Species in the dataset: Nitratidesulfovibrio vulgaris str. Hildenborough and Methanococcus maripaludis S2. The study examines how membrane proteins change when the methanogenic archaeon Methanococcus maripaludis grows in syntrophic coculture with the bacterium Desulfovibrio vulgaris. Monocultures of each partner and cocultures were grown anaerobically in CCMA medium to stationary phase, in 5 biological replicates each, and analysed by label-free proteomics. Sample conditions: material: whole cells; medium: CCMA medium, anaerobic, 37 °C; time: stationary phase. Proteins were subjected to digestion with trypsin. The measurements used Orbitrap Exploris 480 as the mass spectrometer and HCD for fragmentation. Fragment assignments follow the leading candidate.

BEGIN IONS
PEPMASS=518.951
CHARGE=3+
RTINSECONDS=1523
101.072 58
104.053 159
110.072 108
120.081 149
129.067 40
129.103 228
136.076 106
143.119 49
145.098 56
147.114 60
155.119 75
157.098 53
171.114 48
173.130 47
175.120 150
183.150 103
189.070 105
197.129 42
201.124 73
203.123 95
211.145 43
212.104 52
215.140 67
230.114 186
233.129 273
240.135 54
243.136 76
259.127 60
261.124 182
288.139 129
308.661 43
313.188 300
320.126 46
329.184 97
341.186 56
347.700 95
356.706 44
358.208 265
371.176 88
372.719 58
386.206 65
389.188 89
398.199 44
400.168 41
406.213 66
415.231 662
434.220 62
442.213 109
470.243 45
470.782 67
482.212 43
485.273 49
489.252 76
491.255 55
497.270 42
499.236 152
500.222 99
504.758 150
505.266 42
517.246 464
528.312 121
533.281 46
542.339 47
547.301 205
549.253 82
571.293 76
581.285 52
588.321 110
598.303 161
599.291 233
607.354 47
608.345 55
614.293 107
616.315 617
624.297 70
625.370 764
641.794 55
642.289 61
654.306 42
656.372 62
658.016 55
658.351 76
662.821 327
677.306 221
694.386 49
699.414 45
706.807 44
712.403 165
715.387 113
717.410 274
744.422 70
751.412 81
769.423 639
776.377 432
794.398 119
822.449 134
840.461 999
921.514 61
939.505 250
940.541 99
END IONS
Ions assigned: Q immonium = 101.07, M immonium = 104.05, internal AG = 129.07, y1-H2O = 129.10, internal VA-CO = 143.12, y1 = 147.11, internal GV = 157.10, internal VA = 171.11, internal VT-CO = 173.13, internal PI-CO = 183.15, b2 = 189.07, internal VT = 201.12, internal PI = 211.15, internal PN = 212.10, internal TQ = 230.11, b3 = 288.14, y6(2+) = 313.19, internal VTQ = 329.18, y3-NH3 = 341.19, y7-H2O(2+) = 347.70, y7(2+) = 356.71, y3 = 358.21, b4-H2O = 371.18, internal GVTQ = 386.21, b4 = 389.19, y4 = 415.23, a5 = 489.25, b5-H2O = 499.24, b5-NH3 = 500.22, b5 = 517.25, y5 = 528.31, a6 = 588.32, b6-H2O = 598.30, b6-NH3 = 599.29, y6-NH3 = 608.35, b6 = 616.32, y6 = 625.37, y7-H2O = 694.39, y7 = 712.40, b7 = 715.39, y8-H2O = 751.41, y8 = 769.42, y9-H2O = 822.45, y9 = 840.46, y10-H2O = 921.51
Best candidate: MGVTQVVAGSPIGPNK
Confidence: 99%
Modified residues: none
Matched intensity: 60%
Cleavages seen: 13 of 15
Organism: Methanococcus maripaludis
Measured neutral mass: 1553.831 Da